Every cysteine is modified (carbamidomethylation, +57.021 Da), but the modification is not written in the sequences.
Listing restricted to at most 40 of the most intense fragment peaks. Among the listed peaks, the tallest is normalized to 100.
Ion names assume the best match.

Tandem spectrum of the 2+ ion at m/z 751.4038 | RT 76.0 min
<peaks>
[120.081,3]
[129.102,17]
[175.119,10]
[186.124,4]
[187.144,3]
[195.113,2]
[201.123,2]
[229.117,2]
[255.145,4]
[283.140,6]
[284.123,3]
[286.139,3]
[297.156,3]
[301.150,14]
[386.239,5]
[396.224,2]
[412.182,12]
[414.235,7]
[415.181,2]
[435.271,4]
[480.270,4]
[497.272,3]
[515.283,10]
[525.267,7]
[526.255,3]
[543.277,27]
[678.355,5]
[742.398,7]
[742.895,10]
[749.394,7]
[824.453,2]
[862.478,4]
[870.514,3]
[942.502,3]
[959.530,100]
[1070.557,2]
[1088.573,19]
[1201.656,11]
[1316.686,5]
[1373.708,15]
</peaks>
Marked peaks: 175.119 -> y1, 435.271 -> y3, 678.355 -> y5, 749.394 -> y6, 862.478 -> y7, 959.530 -> y8, 480.270 -> y8++, 1088.573 -> y9, 1201.656 -> y10, 1316.686 -> y11, 1373.708 -> y12, 186.124 -> b2, 301.150 -> b3, 414.235 -> b4, 543.277 -> b5, 824.453 -> b8, 942.502 -> y8-NH3, 1070.557 -> y9-H2O, 283.140 -> b3-H2O, 284.123 -> b3-NH3, 396.224 -> b4-H2O, 525.267 -> b5-H2O, 526.255 -> b5-NH3, 386.239 -> a4, 515.283 -> a5, 742.398 -> p-H2O++, 742.895 -> p-NH3++, 201.123 -> internal DL-CO, 229.117 -> internal DL, 286.139 -> internal GDL, 415.181 -> internal GDLE, 120.081 -> imm(F)
Suggested sequence: KGDLEPLANEFLR (0.99)
Modified residues: none; Chemical formula: C67H108N18O21; Theoretical neutral mass: 1500.7936 Da; Error: -0.4 ppm; Share of listed intensity explained: 87%; Cleavages seen: 10 of 12; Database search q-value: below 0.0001

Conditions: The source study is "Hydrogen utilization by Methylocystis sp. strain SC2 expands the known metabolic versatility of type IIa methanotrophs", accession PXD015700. The sample material stems from Methylocystis hydrogenophila. Conditions of this sample: strain: SC2; material: cells. Cleavage enzyme: trypsin. What were the spectra measured on? Q Exactive.